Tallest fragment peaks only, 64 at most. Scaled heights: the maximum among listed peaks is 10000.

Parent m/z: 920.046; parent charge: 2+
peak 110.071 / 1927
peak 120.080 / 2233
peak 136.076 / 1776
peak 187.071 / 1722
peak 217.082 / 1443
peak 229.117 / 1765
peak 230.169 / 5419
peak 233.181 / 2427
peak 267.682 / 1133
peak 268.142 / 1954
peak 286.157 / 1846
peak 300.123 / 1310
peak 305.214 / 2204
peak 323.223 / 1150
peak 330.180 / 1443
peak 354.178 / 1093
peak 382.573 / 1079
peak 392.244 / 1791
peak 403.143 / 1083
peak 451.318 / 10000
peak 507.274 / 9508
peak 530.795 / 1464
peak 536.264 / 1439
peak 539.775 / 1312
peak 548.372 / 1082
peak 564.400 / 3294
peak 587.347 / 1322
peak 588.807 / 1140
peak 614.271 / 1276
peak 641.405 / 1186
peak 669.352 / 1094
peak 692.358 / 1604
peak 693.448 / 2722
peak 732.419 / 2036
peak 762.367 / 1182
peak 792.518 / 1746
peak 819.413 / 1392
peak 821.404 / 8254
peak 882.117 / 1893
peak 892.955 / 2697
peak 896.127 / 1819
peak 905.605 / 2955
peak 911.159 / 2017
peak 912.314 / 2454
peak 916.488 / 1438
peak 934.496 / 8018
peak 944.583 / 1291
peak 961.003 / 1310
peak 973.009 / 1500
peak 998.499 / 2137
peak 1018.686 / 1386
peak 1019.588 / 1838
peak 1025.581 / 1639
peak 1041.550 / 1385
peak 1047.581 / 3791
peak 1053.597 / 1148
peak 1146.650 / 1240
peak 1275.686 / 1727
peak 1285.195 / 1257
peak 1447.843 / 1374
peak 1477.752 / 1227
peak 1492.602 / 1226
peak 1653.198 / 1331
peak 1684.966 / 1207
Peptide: (tmtpro)-SDWQLIVELK(tmtpro)
Est. probability: 99%
Alternative assignments: none in contention
Molecular formula: C73[13C]14H141N15[15N]4O23
Calculated mass: 1838.0799 Da
Cleavages seen: 8 of 9
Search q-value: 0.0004
Protein match: Eukaryotic translation initiation factor 5B (EIF5B, O60841)
Position in protein: 1205-1214
Residues the ladder does not order: W3-Q4
Fragment annotation: {"y1+": 451.318, "b2+": 507.274, "b4+": 821.404, "b5+": 934.496, "b6+": 1047.581, "y2+": 564.400, "y5+": 905.605, "y3+": 693.448, "intact tag": 305.214, "a6+": 1019.588, "b1+": 392.244, "int VE": 229.117, "y4+": 792.518, "b8+": 1275.686, "b5-H2O+": 916.488, "y6+": 1018.686, "y9+": 1447.843, "b7+": 1146.650}

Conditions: Species sampled: Homo sapiens. Sample details: run type: fraction series; material: spinal cord tissue; extract: high-pH reversed-phase peptide fraction; fraction: 05. Proteolytic enzyme: trypsin. Run on Orbitrap Astral, fragmented with HCD.